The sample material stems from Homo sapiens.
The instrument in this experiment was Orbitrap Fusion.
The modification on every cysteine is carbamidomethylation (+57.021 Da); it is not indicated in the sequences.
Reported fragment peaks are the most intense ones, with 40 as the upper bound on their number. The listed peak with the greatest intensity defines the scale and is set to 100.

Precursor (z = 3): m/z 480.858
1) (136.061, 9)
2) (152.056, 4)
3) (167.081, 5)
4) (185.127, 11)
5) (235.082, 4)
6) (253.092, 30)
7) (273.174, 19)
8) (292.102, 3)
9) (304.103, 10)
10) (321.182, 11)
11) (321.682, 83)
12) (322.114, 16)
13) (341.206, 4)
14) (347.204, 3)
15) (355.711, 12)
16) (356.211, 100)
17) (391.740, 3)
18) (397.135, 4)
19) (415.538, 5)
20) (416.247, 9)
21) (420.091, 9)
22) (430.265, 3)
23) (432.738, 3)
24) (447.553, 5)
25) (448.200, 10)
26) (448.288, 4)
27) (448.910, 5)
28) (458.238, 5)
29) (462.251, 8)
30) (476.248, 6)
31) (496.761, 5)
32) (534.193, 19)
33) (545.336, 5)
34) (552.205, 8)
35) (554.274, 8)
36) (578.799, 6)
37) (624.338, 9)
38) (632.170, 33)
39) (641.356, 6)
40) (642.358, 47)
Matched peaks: 356.21 y6-H3PO4++; 632.17 b5+; 253.09 b2+; 273.17 y4++; 534.19 b5-H3PO4+; 322.11 b3-H3PO4+; 185.13 y1+; 448.20 parent-H3PO4+++; 420.09 b3+; 462.25 y8-H3PO4++; 545.34 y4+; 235.08 b2-H2O+; 448.29 y3+
Candidates:
1) HDS[+79.9663]PDPS[+79.9663]PPR[+10.0083]R[+10.0083], probability 0.99
Mods: phosphorylation on S3, phosphorylation on S7, a heavy SILAC label on R10 and a heavy SILAC label on R11 | Chemical formula: C40[13C]12H83N11[15N]8O24P2 | Calculated monoisotopic mass: 1439.5499 Da | Matched intensity: 49% | Cleavages seen: 6 of 10 | Precursor neutral mass: 1439.552 Da | Order taken from the database: H1-D2, P4-D5, P6-S7, P9-R10